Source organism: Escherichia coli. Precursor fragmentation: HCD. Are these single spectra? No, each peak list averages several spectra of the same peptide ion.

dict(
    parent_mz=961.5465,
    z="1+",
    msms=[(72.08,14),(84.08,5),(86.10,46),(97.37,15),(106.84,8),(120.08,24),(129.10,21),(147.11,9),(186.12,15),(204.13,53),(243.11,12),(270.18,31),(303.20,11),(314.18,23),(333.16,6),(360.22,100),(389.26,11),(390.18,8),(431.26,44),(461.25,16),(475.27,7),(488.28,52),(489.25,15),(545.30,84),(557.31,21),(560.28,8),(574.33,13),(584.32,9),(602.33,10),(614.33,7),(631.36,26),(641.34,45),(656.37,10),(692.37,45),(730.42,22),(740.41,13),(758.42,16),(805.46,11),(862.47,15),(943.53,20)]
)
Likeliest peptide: VGLFGGAGVGK - firm
Monoisotopic mass: 960.5393 Da
Bond coverage: 10 of 10
Stretches of unproven order: none
Fragment matches:
147.11: y1
204.13: y2
303.20: y3
360.22: y4
431.26: y5
488.28: y6
545.30: y7
692.37: y8
805.46: y9
862.47: y10
270.18: b3
602.33: b7
758.42: b9
186.12: y2-18
584.32: b7-18
641.34: b8-18
740.41: b9-18
129.10: a2
574.33: a7
730.42: a9
943.53: p-18
243.11: internal GGAG
333.16: internal FGGA
72.08: V immonium
84.08: K-17 immonium
86.10: L/I immonium
120.08: F immonium